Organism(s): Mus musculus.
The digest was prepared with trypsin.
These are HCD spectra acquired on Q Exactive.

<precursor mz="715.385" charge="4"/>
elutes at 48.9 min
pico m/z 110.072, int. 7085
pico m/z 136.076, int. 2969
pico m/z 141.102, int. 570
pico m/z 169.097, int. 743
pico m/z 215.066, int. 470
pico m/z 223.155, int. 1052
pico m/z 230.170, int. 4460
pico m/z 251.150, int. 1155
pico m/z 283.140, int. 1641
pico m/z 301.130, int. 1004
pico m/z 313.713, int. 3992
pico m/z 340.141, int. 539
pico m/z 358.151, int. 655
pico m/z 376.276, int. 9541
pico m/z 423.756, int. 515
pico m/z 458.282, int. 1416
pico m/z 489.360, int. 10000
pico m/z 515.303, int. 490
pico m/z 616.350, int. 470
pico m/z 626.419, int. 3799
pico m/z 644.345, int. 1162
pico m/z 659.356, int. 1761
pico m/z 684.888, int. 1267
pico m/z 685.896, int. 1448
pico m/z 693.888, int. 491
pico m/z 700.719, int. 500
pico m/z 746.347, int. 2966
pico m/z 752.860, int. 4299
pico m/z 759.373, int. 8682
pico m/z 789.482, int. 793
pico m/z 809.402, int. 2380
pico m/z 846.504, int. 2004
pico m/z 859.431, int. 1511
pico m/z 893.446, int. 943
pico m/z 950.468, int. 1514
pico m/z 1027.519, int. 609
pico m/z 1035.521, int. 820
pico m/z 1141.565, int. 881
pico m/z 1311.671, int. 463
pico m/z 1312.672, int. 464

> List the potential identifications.
(+229.16)-K(+100.02)GEDPFRTEDLPANLGYHLK(+229.16)
Posterior probability: 0.90

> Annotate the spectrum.
376.276 (y1) | 489.360 (y2) | 626.419 (y3) | 313.713 (y3^2) | 789.482 (y4) | 846.504 (y5) | 423.756 (y5^2) | 700.719 (y16^3) | 458.282 (b1) | 515.303 (b2) | 644.345 (b3) | 759.373 (b4) | 752.860 (b10^2) | 809.402 (b11^2) | 893.446 (b13^2) | 950.468 (b14^2) | 1035.521 (b16^2) | 616.350 (a3) | 141.102 (internal-PA-CO) | 169.097 (internal-PA) | 223.155 (internal-HL-CO) | 251.150 (internal-HL) | 283.140 (internal-PAN) | 301.130 (internal-YH) | 358.151 (internal-GYH) | 746.347 (internal-PFRTED) | 110.072 (Imm-H) | 136.076 (Imm-Y) | 230.170 (cleaved tag)

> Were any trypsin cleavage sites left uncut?
The enzyme failed to cut after R7, giving a count of 1.

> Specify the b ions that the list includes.
b1, b2, b3, b4, b10, b11, b13, b14 and b16.